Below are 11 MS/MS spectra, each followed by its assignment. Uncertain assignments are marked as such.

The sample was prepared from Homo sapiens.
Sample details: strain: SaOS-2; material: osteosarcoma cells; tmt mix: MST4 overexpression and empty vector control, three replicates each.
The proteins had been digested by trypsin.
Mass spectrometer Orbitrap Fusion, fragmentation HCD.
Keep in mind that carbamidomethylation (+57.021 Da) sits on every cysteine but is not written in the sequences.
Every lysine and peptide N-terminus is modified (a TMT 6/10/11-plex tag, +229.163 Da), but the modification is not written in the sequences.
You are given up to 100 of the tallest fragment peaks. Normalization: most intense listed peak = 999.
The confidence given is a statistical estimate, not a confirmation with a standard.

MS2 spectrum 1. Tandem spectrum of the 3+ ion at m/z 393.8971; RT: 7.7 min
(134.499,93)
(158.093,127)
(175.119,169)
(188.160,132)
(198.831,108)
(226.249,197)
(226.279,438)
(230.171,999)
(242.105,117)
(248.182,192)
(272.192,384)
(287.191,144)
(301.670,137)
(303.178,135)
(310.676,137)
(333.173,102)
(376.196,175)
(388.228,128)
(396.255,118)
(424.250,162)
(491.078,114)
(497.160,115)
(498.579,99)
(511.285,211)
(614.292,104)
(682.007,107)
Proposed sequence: no peptide assigned

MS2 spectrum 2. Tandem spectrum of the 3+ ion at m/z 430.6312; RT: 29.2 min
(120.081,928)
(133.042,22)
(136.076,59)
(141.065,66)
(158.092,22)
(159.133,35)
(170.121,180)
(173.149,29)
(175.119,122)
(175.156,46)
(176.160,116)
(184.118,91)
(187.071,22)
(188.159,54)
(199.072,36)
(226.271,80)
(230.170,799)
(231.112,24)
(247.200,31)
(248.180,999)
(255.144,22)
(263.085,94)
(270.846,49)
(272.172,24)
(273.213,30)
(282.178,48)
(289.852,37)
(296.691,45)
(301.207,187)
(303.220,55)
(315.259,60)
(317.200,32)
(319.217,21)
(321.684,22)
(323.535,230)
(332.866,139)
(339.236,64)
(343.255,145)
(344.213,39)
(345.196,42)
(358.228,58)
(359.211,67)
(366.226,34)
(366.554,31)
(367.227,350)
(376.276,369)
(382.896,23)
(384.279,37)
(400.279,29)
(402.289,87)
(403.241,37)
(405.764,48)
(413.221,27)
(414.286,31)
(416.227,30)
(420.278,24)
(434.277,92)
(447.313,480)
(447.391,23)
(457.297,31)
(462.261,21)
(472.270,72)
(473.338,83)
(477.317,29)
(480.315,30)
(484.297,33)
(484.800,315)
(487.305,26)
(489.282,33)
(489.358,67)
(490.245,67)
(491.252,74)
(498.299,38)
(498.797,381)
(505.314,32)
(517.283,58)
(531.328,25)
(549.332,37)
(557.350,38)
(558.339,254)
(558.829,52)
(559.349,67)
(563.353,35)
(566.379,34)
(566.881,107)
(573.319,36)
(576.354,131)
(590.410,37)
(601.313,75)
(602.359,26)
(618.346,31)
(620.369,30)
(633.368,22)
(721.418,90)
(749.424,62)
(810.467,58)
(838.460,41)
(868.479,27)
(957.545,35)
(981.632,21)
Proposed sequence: no confident match

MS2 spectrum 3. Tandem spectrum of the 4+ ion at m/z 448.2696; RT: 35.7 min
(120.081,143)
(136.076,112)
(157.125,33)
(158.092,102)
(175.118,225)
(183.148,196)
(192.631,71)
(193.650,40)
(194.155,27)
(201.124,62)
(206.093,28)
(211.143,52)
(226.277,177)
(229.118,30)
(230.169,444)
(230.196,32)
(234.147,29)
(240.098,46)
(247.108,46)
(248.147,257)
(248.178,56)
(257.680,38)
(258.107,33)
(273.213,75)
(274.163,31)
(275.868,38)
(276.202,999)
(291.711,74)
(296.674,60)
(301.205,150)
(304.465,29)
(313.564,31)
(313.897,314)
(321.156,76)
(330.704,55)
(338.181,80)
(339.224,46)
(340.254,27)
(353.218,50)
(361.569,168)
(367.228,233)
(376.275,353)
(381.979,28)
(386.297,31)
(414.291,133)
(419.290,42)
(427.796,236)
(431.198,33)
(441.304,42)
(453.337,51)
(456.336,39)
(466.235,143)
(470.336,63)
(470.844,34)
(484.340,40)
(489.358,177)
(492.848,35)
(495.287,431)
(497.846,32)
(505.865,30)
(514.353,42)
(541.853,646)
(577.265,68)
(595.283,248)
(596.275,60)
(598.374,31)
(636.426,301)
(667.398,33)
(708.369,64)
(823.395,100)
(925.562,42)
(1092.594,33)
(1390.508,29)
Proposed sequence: no confident match

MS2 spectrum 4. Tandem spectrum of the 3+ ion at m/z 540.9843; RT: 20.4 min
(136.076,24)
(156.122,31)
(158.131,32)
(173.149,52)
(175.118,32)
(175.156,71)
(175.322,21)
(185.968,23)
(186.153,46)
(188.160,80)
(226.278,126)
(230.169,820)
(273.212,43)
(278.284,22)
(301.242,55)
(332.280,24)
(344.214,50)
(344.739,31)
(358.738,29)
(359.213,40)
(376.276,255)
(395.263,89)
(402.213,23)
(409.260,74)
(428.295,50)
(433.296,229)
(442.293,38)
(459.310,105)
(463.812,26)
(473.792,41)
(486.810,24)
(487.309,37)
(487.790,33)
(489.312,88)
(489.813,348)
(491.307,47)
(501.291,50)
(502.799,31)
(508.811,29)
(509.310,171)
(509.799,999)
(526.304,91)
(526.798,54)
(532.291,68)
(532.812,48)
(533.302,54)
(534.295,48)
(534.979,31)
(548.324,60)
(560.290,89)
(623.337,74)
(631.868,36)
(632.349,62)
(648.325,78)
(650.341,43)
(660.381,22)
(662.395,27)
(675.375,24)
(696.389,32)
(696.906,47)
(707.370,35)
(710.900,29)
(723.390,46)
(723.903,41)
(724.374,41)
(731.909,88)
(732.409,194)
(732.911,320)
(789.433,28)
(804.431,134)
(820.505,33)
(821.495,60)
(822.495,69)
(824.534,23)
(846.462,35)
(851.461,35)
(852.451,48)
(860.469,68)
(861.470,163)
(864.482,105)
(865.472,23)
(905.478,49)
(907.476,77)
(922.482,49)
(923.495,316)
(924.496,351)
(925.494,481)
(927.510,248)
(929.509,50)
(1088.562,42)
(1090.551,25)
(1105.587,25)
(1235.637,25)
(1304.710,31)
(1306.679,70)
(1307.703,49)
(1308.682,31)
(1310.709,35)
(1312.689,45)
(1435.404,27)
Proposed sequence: EKTPSEDK (prob. 85%) / another sequence or form (prob. 15%)
Peaks accounted for: 376.276 (y1), 491.307 (y2), 707.370 (y4), 804.431 (y5), 905.478 (y6), 631.868 (y7 2+), 359.213 (b1), 358.738 (b2 2+), 409.260 (b3 2+), 623.337 (b7 2+), 534.979 (precursor-H2O 3+), 230.169 (tag ion)

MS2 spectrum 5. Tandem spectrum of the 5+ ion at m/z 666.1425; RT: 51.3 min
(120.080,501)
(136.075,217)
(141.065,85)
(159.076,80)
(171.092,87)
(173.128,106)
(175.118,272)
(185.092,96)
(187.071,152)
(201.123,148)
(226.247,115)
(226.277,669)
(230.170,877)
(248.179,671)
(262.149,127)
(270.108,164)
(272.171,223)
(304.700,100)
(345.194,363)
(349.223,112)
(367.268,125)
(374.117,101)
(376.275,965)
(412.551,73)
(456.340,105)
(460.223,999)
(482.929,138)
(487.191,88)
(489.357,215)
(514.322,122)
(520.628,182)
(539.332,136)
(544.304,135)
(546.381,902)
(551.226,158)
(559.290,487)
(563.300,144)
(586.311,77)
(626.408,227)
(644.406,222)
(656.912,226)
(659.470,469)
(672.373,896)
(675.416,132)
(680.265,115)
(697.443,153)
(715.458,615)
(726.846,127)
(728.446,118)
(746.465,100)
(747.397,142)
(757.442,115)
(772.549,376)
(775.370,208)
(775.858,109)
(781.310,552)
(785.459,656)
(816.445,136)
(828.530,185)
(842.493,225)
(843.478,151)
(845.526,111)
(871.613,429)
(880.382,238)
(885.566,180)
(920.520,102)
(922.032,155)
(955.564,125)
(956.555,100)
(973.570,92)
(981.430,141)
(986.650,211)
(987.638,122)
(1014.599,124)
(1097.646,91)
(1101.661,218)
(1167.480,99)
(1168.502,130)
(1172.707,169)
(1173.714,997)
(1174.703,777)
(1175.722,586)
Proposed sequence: not identified

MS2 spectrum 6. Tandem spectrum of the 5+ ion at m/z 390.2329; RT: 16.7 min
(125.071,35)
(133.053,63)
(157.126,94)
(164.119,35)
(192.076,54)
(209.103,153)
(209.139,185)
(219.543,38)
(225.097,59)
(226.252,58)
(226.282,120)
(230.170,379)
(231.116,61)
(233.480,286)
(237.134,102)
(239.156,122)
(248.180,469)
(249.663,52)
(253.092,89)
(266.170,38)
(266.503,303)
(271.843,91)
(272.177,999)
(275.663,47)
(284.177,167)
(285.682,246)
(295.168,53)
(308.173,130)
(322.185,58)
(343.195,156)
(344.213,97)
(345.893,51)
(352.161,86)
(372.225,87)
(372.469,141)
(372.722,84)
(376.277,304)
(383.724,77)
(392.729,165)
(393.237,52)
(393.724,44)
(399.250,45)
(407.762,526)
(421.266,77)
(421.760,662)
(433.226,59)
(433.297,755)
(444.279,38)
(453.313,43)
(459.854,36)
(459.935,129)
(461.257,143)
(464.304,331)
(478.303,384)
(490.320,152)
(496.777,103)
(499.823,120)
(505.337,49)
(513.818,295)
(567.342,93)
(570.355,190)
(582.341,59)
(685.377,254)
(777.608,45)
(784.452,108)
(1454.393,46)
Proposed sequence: unassigned

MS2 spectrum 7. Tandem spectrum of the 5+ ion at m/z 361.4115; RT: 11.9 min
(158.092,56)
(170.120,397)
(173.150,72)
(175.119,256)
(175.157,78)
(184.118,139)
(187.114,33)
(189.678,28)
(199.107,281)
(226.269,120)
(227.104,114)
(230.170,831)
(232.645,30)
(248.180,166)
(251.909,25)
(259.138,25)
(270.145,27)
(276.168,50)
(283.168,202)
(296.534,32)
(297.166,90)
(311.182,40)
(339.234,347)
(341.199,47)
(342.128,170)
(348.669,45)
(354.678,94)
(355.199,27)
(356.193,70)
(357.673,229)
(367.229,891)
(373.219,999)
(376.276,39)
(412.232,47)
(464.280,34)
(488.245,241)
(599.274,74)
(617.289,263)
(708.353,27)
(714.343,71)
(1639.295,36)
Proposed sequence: unidentified

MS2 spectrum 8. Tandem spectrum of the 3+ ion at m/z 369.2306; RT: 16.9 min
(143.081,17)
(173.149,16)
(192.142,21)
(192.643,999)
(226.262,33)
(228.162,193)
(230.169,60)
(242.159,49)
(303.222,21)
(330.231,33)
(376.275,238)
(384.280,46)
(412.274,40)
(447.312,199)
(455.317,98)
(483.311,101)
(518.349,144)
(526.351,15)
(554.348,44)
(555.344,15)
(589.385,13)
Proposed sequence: no peptide assigned

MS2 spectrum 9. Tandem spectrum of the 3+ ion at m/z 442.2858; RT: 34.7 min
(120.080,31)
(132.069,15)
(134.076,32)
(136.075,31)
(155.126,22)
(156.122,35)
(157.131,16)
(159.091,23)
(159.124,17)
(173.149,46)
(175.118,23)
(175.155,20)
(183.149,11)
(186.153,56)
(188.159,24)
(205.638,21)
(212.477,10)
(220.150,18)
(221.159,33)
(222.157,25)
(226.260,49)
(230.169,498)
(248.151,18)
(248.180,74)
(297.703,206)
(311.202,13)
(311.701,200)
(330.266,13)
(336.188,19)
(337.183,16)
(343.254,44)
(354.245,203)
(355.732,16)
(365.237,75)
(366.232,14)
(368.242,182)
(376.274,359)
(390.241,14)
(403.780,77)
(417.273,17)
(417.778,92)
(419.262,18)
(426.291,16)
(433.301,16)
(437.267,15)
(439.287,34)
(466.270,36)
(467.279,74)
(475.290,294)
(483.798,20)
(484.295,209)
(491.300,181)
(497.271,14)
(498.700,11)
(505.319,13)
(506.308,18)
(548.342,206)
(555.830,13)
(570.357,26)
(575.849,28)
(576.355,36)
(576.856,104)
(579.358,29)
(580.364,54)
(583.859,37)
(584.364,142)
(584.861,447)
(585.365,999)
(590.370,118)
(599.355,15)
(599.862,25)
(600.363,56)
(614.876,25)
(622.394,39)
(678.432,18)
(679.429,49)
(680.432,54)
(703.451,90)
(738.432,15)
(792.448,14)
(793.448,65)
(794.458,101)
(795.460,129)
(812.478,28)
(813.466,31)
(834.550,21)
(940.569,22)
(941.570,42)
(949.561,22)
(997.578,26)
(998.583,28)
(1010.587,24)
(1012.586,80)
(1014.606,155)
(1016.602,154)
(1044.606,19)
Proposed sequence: unassigned

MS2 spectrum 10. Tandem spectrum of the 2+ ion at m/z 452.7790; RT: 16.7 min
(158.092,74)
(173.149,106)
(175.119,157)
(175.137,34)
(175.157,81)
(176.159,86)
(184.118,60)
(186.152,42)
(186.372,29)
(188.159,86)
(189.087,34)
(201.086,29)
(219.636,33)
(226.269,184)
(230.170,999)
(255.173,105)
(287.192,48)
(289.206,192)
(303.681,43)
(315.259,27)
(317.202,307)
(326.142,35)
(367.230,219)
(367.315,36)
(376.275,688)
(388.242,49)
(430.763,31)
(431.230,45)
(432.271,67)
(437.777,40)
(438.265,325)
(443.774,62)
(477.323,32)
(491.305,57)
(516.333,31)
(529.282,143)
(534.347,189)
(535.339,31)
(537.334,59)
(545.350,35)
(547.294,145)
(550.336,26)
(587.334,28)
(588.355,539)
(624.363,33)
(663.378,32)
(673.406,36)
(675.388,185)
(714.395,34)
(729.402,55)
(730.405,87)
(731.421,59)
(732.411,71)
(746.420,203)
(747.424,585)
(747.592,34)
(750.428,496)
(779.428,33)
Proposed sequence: no reliable match

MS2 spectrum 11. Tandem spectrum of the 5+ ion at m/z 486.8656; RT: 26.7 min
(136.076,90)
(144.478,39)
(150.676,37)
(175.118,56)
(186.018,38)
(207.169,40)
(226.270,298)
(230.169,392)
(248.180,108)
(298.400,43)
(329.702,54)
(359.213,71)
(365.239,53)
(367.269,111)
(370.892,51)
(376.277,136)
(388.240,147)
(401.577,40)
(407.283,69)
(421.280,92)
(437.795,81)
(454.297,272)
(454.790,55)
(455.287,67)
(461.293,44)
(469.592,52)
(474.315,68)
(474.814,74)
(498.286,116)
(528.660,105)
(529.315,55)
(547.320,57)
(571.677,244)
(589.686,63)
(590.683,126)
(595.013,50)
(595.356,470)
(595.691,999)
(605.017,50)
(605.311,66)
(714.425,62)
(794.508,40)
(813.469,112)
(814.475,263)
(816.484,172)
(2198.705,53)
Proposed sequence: not identified